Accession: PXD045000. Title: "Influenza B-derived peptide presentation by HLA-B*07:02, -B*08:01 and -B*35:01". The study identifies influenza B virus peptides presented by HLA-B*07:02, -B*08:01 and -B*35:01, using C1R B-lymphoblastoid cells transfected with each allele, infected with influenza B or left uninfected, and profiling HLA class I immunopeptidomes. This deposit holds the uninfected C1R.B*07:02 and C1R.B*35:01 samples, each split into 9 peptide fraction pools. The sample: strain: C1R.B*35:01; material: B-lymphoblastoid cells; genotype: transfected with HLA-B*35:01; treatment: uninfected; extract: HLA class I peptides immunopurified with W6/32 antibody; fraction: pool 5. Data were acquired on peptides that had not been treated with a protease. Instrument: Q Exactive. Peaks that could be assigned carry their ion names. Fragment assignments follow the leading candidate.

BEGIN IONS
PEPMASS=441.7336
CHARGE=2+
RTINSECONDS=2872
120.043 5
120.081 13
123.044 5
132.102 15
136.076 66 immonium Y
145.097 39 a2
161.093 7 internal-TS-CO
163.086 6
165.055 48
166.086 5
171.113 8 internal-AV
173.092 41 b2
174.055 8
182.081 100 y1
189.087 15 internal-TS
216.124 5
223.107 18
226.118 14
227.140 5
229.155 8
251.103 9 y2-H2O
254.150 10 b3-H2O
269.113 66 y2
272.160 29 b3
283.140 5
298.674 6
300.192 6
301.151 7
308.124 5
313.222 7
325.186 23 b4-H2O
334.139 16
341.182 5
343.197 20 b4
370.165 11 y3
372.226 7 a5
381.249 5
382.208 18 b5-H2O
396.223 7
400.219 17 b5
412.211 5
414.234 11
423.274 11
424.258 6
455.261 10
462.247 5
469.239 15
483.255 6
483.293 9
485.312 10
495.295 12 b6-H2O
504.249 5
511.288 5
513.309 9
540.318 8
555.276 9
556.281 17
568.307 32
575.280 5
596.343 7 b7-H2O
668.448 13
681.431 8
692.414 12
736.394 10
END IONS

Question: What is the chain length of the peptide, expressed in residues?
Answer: It has 9 residues.

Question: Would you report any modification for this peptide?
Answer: No reportable modification.

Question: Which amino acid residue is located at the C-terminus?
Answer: Tyrosine [Y].

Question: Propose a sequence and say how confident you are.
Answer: TAVAGLTSY (confidence 99%)

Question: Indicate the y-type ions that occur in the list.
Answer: y1, y2 and y3.